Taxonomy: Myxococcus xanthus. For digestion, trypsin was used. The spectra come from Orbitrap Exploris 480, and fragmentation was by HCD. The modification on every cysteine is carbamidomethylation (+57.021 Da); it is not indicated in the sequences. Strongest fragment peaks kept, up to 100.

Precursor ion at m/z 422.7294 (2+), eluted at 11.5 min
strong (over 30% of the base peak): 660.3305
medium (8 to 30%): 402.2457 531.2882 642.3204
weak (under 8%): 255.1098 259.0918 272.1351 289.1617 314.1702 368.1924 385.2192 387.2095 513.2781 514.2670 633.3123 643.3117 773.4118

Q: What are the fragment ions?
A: 289.1617 = y2 +NR, 402.2457 = y3 +L, 531.2882 = y4 +E, 660.3305 = y5 +E, 773.4118 = y6 +I, 387.2095 = y6++, 314.1702 = b3 +AIE, 272.1351 = y2-NH3, 385.2192 = y3-NH3, 513.2781 = y4-H2O, 514.2670 = y4-NH3, 642.3204 = y5-H2O, 259.0918 = internal EE

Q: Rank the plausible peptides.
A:
1. AIEELNR	0.99

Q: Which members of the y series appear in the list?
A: y2, y3, y4, y5 and y6.

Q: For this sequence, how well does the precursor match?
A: Referenced to the computed m/z of 422.7298, the error is -0.9 ppm.

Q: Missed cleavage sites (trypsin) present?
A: No.

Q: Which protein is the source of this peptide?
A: diguanylate cyclase (HNV28_36875, A0A7Y4IR32), residues 381 to 387 (other genes whose proteins hold it: 1).